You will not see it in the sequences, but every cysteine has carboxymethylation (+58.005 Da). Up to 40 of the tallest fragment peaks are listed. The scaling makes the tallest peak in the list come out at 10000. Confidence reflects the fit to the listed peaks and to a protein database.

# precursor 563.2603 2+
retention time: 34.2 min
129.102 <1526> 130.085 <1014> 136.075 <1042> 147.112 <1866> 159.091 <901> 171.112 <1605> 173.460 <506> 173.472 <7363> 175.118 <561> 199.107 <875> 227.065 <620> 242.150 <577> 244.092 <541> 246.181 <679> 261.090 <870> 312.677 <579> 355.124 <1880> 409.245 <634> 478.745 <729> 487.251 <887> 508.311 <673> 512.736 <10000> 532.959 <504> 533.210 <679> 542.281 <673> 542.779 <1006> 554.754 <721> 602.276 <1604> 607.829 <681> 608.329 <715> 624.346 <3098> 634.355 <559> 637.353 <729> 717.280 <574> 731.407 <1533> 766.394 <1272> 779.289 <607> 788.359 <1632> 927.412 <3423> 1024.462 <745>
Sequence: TPCEEVYVK
Certainty: confident
Modifications: only the fixed ones
Chemical formula: C49H76N10O18S
Monoisotopic mass: 1124.5060 Da
Precursor error: +0.1 ppm
Explained intensity: 48%
Backbone bonds with an ion: 8 of 8
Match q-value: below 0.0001
Precursor neutral mass: 1124.506 Da
Order taken from the database: none
Annotation: y8++ 512.74; y7 927.41; y1 147.11; a2 171.11; y1-H2O 129.10; y6 766.39; Y immonium 136.08; y1-NH3 130.09; b2 199.11; y8 1024.46; y5 637.35; y2 246.18; y4 508.31; y3 409.25; int(PCEEVY) 779.29; b6 717.28

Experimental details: The sample was sourced from Sus scrofa. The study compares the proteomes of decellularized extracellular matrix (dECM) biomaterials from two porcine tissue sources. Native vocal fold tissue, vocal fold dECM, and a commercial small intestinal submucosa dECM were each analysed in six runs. Conditions of this sample: material: vocal fold; treatment: decellularized. Digestion was done with trypsin. Measurements were performed with Orbitrap Fusion as the instrument.